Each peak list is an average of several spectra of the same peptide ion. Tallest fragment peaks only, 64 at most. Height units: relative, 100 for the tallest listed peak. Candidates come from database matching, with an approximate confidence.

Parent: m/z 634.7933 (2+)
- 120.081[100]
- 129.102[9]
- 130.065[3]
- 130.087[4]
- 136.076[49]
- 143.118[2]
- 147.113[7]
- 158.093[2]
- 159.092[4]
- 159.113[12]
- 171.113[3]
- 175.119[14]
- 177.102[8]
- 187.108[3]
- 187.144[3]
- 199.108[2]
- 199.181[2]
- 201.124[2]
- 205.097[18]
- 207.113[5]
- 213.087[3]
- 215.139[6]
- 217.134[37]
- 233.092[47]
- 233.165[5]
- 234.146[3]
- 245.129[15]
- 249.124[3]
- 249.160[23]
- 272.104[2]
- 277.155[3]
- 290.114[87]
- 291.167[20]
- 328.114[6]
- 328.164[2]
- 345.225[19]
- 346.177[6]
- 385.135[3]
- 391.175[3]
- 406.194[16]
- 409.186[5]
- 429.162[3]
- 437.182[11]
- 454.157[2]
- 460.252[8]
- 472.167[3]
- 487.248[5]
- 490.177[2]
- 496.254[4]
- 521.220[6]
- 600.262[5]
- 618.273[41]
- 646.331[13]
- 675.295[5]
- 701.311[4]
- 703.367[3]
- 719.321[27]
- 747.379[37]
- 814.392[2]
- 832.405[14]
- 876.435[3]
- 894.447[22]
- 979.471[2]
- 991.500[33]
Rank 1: [Formyl]-GFGFITPDDGSK (very strong)
Modifications: formylation on the N-terminus
Chemical formula: C57H81N13O20
Calculated mass: 1267.5721 Da
Matched intensity: 56%
Cleavages seen: 10 of 11
Assignments: 147.113 is y1; 234.146 is y2; 291.167 is y3; 406.194 is y4; 521.220 is y5; 618.273 is y6; 719.321 is y7; 832.405 is y8; 979.471 is y9; 233.092 is b2; 290.114 is b3; 437.182 is b4; 129.102 is y1-H2O; 130.087 is y1-NH3; 600.262 is y6-H2O; 701.311 is y7-H2O; 814.392 is y8-H2O; 272.104 is b3-H2O; 205.097 is a2; 409.186 is a4; 171.113 is internal-TP-CO; 187.144 is internal-IT-CO; 199.108 is internal-TP; 213.087 is internal-PD; 215.139 is internal-IT; 328.114 is internal-PDD; 385.135 is internal-PDDG; 429.162 is internal-TPDD; 472.167 is internal-PDDGS; 120.081 is Imm-F

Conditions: The sample analysed here came from Escherichia coli. Fragmentation by HCD.